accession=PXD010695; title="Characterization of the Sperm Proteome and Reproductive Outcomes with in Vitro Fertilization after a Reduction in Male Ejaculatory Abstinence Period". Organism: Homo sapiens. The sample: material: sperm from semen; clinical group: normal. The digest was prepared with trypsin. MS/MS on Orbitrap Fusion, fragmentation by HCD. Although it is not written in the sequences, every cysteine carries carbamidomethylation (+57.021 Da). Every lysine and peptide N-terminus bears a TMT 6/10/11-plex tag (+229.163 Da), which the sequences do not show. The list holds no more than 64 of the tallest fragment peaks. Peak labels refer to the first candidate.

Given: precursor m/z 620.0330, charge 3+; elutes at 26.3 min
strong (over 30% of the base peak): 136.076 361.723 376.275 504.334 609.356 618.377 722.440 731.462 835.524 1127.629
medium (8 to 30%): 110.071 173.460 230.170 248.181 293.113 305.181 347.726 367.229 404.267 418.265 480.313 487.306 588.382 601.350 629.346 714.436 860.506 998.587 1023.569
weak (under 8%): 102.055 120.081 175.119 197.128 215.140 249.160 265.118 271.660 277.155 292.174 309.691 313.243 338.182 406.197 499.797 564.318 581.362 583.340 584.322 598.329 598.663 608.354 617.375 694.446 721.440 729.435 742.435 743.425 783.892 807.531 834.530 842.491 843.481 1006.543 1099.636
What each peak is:
y1 376.275
y2 504.334
y3 618.377
y3^2 309.691
y4 731.462
y5 860.506
y6 1023.569
b1 367.229
b2 480.313
b3 609.356
b3^2 305.181
b4 722.440
b4^2 361.723
b5 835.524
b5^2 418.265
b6 998.587
b6^2 499.797
b7 1127.629
b7^2 564.318
y2-NH3 487.306
y3-NH3 601.350
y4-NH3 714.436
y5-H2O 842.491
y5-NH3 843.481
y6-NH3 1006.543
a3 581.362
a4 694.446
a5 807.531
a7 1099.636
int. IY-CO 249.160
int. YE-CO 265.118
int. IY 277.155
int. YE 293.113
int. IYE 406.197
Imm-E 102.055
Imm-H 110.071
Imm-Y 136.076
cleaved tag 230.170
Leading candidate: HLEIIYEINQK 0.99
Modifications: only the fixed ones | Monoisotopic mass: 1857.0766 Da | Error: +0.3 ppm | Intensity explained: 84% | Bonds covered: 10 of 10 | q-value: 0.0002 | Organism: Homo sapiens | Neutral mass: 1857.077 Da | Residues the ladder does not order: none